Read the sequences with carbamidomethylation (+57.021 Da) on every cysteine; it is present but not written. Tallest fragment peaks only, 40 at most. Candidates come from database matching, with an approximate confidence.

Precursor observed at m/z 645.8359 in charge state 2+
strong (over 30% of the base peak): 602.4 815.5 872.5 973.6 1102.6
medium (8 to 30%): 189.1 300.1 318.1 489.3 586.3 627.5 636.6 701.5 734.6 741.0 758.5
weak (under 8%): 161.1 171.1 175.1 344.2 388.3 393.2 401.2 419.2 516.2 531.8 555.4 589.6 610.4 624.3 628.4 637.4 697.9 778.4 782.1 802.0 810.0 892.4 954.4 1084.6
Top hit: TSETGGGVLTNVR, 99%
Calculated mass: 1289.6575 Da
Intensity explained: 78%
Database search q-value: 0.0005
Assigned peaks:
y9 872.5
y10 973.6
y5 602.4
y8 815.5
y11 1102.6
y7 758.5
prec-H2O(2+) 636.6
y4 489.3
b3-H2O 300.1
y6 701.5
b3 318.1
y12-H2O(2+) 586.3
b2 189.1
y11-H2O 1084.6
y3 388.3
b2-H2O 171.1
b4 419.2
a2 161.1
y1 175.1
b4-H2O 401.2

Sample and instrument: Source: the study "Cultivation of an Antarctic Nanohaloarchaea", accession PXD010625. Sample details: run type: fraction series; organism: Candidatus Nanohaloarchaeum antarcticus with Halorubrum lacusprofundi (enrichment co-culture); material: cells (whole cell protein extract); extract: SDS-PAGE gel slice, in-gel trypsin digest; fraction: gel slice 175-315 kDa. The protease used was trypsin. The instrument was Orbitrap Fusion Lumos. MS2 resolution: low (0.5 m/z tolerance).